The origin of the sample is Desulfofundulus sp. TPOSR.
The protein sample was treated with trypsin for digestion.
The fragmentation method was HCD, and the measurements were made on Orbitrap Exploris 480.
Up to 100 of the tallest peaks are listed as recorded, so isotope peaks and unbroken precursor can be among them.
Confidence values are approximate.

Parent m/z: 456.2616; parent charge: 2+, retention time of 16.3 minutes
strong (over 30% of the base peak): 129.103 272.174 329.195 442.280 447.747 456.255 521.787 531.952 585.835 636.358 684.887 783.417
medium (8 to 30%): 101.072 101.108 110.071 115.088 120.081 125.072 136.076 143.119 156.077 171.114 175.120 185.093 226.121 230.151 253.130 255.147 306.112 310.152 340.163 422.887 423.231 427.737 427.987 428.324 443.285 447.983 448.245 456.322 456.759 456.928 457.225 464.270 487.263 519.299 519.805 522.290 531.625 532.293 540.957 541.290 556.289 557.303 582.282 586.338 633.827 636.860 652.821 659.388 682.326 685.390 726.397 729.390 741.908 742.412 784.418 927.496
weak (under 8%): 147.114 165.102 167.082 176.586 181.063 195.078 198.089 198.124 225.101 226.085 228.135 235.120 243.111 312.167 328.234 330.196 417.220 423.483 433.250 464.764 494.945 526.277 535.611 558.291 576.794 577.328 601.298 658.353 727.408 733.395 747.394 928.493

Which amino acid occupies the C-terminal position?
H, histidine.

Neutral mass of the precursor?
Mass (neutral) 910.509 Da, computed as (m/z − 1.00728) × 2.

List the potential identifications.
KGGIVFGPH (firm)

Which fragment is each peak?
783.417 = y8, 447.747 = p-NH3^2, 156.077 = y1, 556.289 = y5, 310.152 = y3, 253.130 = y2, 110.071 = imm(H), 659.388 = b7, 226.121 = b3-NH3, 726.397 = y7, 120.081 = imm(F), 784.418 = y8 iso1, 101.108 = a1, 448.245 = p-NH3^2 iso1, 235.120 = y2-H2O